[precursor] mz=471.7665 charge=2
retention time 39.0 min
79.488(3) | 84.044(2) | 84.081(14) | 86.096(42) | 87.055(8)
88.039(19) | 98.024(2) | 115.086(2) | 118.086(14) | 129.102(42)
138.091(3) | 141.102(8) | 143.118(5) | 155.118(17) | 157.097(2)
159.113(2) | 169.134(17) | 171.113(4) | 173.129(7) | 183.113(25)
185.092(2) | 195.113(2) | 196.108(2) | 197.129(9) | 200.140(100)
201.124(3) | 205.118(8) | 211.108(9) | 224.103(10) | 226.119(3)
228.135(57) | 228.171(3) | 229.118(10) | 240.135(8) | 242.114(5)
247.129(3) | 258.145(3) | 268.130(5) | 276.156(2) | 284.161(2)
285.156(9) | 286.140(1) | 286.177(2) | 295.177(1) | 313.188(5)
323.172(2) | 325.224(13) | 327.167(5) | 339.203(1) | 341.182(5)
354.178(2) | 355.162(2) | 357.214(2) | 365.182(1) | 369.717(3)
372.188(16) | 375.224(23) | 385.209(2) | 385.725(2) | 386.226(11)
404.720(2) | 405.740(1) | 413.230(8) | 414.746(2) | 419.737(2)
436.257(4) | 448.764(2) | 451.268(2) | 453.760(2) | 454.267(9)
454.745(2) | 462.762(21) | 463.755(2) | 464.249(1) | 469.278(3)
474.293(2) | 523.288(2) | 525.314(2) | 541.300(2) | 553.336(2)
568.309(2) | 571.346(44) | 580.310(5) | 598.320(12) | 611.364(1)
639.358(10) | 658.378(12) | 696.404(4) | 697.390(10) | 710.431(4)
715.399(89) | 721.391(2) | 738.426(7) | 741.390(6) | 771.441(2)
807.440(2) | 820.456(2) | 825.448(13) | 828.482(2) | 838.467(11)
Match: NLGSPVKEV
ID confidence: very strong
Molecular formula: C41H71N11O14 | Order not fixed by the main ion series: none
Ions assigned:
mz,ion
118.086,y1
247.129,y2
375.224,y3
474.293,y4
571.346,y5
286.177,y5²⁺
658.378,y6
715.399,y7
828.482,y8
414.746,y8²⁺
228.135,b2
285.156,b3
372.188,b4
568.309,b6
696.404,b7
825.448,b8
413.230,b8²⁺
229.118,y2-H2O
357.214,y3-H2O
553.336,y5-H2O
697.390,y7-H2O
405.740,y8-H2O²⁺
211.108,b2-NH3
268.130,b3-NH3
354.178,b4-H2O
355.162,b4-NH3
807.440,b8-H2O
87.055,a1
200.140,a2
462.762,p-H2O²⁺
143.118,internal-LG-CO
157.097,internal-SP-CO
169.134,internal-PV-CO
171.113,internal-LG
185.092,internal-SP
197.129,internal-PV
224.103,internal-GSP-H2O
228.171,internal-VK
240.135,internal-KE-H2O
242.114,internal-GSP
258.145,internal-KE
284.161,internal-SPV
325.224,internal-PVK
341.182,internal-GSPV
454.267,internal-PVKE
84.044,imm E-H2O
84.081,imm K-NH3
86.096,imm L/I

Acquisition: The sample was sourced from Homo sapiens. Recorded for this sample: run type: fraction series; strain: SK-N-MC expressing HLA-A*02:01; material: cells; health: Ewing sarcoma; treatment: interferon gamma; dose: 100 IU/mL; time: 24 h; extract: HLA class I peptides (bb7.2 immunoprecipitation); fraction: 3. Prep note: protease digestion skipped. These are HCD spectra acquired on Orbitrap Fusion.